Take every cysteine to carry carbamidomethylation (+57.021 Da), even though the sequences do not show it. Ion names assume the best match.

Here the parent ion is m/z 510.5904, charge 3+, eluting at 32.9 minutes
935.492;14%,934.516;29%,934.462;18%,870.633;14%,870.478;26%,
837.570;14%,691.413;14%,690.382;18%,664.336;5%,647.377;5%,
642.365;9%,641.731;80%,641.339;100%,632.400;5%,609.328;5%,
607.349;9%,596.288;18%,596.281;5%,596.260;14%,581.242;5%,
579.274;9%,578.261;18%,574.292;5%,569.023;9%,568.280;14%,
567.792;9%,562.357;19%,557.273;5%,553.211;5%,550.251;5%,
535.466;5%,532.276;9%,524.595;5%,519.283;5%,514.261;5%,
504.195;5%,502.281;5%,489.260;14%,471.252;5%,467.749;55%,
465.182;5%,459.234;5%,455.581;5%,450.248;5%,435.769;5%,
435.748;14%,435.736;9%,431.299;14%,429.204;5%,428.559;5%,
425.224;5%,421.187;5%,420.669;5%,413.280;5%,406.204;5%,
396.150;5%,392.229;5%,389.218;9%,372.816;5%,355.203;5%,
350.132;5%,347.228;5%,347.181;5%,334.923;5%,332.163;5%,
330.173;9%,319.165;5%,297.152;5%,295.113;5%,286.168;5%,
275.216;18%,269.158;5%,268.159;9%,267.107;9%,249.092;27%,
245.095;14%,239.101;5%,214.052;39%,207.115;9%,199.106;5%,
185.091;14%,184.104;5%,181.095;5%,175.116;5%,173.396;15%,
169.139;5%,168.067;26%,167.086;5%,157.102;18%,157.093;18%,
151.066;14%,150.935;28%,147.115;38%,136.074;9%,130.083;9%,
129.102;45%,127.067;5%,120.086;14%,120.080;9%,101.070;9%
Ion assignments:
y11++ 641.339
y8++ 467.749
y1-H2O 129.102
y1 147.115
b2 249.092
y5 562.357
y2 275.216
b5-H2O 578.261
y6 690.382
y8 934.462
b2-CH4SO 185.091
y4 431.299
y8-CH4SO++ 435.748
precursor-CH4SO+++ 489.260
a5 568.280
Q immonium 101.070
F immonium 120.080
y1-NH3 130.083
b5-CH4SO 532.276
y10++ 567.792
b5-H2O isotope 579.274
b3-CH4SO 332.163
b3 396.150
y8-NH3++ 459.234
b4-H2O 465.182
int(PM(ox)QM) 504.195
b5 596.281
Proposed peptide: TM(ox)FSLPM(ox)QMGVKK
Confidence: near certain
Also possible: none in contention
Mods: oxidation on M2 and oxidation on M7 | Chemical formula: C66H112N16O19S3 | Calculated monoisotopic mass: 1528.7452 Da | Cleavages seen: 8 of 12 | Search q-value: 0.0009

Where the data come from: Origin (species): Vitis vinifera. The sample: material: leaf apoplastic fluid; extract: apoplastic proteins, methanol/ammonium acetate precipitated, in-gel trypsin digest. Digestion: trypsin. Instrument for these spectra: TripleTOF 6600.